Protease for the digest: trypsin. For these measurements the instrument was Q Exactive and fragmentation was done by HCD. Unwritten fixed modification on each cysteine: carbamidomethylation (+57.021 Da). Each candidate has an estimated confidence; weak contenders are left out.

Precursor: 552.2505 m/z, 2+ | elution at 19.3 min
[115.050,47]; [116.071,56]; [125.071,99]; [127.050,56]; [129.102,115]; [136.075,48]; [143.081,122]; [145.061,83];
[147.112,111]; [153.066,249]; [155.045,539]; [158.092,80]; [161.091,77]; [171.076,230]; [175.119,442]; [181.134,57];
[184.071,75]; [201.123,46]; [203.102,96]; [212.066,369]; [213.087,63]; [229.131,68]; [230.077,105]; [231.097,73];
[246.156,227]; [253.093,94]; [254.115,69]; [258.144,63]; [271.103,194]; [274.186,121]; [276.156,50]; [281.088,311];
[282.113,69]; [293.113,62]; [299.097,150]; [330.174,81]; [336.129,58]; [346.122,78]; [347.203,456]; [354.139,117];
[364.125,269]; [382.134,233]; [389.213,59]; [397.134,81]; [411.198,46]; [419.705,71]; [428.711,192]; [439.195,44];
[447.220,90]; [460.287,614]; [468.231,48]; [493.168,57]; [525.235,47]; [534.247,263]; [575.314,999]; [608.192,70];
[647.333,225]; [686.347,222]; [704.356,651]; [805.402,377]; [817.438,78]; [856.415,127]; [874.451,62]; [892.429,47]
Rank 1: GN(-nh3)GSTEDLTAR
Match confidence: leaning, 75%
Other contenders: n/a
Peak identities: 175.119 y1, 246.156 y2, 347.203 y3, 460.287 y4, 575.314 y5, 704.356 y6, 805.402 y7, 892.429 y8, 155.045 b2, 212.066 b3, 299.097 b4, 158.092 y1-NH3, 229.131 y2-NH3, 330.174 y3-NH3, 686.347 y6-H2O, 281.088 b4-H2O, 382.134 b5-H2O, 127.050 a2, 184.071 a3, 271.103 a4, 145.061 internal-GS, 203.102 internal-TE-CO, 213.087 internal-TE-H2O, 231.097 internal-TE, 346.122 internal-TED